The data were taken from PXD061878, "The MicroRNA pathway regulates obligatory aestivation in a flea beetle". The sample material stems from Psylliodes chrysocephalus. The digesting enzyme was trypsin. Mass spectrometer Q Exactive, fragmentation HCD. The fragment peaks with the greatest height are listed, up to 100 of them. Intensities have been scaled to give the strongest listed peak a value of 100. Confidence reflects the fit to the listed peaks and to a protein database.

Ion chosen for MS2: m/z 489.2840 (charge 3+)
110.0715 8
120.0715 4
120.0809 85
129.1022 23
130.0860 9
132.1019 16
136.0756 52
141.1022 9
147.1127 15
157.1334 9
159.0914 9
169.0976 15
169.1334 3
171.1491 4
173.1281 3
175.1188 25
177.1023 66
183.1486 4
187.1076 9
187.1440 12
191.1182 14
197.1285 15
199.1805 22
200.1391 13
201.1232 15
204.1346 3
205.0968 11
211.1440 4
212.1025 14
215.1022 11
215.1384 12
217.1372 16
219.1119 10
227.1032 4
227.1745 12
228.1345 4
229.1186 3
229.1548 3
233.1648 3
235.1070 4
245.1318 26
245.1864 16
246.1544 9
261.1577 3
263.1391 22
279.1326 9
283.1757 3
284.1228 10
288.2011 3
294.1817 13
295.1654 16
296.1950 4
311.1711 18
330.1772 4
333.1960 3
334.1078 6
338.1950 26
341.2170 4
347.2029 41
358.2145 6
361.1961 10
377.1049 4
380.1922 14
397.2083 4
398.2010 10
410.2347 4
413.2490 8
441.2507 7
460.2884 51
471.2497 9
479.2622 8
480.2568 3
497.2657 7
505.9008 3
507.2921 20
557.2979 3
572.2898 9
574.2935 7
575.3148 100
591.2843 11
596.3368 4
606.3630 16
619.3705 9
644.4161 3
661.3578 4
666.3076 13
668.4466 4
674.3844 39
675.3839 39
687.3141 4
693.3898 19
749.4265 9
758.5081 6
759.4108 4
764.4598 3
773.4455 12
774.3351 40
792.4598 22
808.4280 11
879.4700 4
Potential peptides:
- VPVPNVSVVDLTAR 99%
Molecular formula: C65H112N18O20; Share of listed intensity explained: 34%; Backbone bonds with an ion: 11 of 13; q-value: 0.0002; Protein: Glyceraldehyde-3-phosphate dehydrogenase (PSYICH_LOCUS6819, A0A9P0CQT7); Protein's organism: Psylliodes chrysocephalus
Peaks accounted for:
| m/z | ion |
|---|---|
| 169.1334 | a2 |
| 175.1188 | y1 |
| 197.1285 | b2 |
| 246.1544 | y2 |
| 294.1817 | internal-PVP |
| 296.1950 | b3 |
| 311.1711 | internal-VPN |
| 330.1772 | y3-NH3 |
| 347.2029 | y3 |
| 398.2010 | internal-PNVS |
| 460.2884 | y4 |
| 507.2921 | b5 |
| 557.2979 | y5-H2O |
| 575.3148 | y5 |
| 596.3368 | internal-PNVSVV |
| 606.3630 | b6 |
| 674.3844 | y6 |
| 675.3839 | b7-H2O |
| 693.3898 | b7 |
| 773.4455 | y7 |
| 792.4598 | b8 |